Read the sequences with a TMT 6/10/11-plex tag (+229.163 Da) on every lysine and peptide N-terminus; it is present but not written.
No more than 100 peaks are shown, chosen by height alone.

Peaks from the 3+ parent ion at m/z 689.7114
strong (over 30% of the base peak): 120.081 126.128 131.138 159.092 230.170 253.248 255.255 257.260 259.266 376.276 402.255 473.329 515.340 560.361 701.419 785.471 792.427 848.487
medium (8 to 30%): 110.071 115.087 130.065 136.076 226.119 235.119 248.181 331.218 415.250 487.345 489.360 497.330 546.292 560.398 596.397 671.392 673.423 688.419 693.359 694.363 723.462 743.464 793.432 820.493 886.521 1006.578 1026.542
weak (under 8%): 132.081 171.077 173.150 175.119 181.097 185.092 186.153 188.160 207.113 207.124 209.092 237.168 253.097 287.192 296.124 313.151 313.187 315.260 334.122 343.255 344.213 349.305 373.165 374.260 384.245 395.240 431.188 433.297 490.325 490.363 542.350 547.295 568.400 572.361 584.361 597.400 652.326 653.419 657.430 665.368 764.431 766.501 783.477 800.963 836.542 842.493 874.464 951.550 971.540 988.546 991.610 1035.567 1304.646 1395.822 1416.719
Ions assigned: {"376.276": "y1 +K", "473.329": "y2 +P", "237.168": "y2++", "560.361": "y3 +S", "785.471": "y5 +PQ", "886.521": "y6 +T", "331.218": "b1 +T", "402.255": "b2 +A", "515.340": "b3 +L", "701.419": "b4 +W", "848.487": "b5 +F", "542.350": "y3-H2O", "671.392": "y4-NH3", "384.245": "b2-H2O", "497.330": "b3-H2O", "374.260": "a2", "487.345": "a3", "673.423": "a4", "820.493": "a5", "185.092": "int SP", "226.119": "int PQ", "313.151": "int PQS", "334.122": "int WM[Oxidation]", "120.081": "imm F", "159.092": "imm W", "230.170": "whole tag", "126.128": "tag reporter", "131.138": "tag reporter"}
Peptide call: TALWFWM[Oxidation]TPQSPK (fairly high, 85%); alternatively TALWFW[Oxidation]MTPQSPK (very low, 15%)
Precursor error: +2.8 ppm
Matched intensity: 55%
Bond coverage: 10 of 12
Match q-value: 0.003

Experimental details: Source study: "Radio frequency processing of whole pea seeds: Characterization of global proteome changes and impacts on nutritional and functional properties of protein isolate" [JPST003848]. Sample from Lathyrus oleraceus subsp. oleraceus. Experimental condition: material: seed protein isolate. Proteins were subjected to digestion with trypsin. The measurements were made on Q Exactive.